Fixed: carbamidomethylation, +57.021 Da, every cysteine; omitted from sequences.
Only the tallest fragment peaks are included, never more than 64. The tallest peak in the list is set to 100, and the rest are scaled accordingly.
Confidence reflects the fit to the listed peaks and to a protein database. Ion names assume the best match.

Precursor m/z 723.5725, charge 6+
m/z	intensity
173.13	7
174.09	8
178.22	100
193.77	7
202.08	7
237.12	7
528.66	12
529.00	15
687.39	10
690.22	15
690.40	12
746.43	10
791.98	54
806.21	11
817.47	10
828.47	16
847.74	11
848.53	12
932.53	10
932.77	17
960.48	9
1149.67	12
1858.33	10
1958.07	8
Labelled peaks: 791.98: y14++, 848.53: y15++ +L, 202.08: b2+ +NS, 174.09: a2+
Best hit: NSPLTVPM[Oxidation]FLSLFSRHPVLCQSLLPILVQHITGPVRPR - low
Measured neutral mass: 4335.391 Da

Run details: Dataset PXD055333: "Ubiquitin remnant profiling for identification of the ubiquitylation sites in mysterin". Material from Homo sapiens was analysed. Sample details: strain: HEK293T; material: cells; genotype: mysterin RING finger and RZ finger mutant (H4014N/H4509A) overexpression; extract: K-ε-GG ubiquitin remnant peptide enrichment. Protease used: trypsin. The fragmentation method was HCD, and the measurements were made on Orbitrap Fusion Lumos.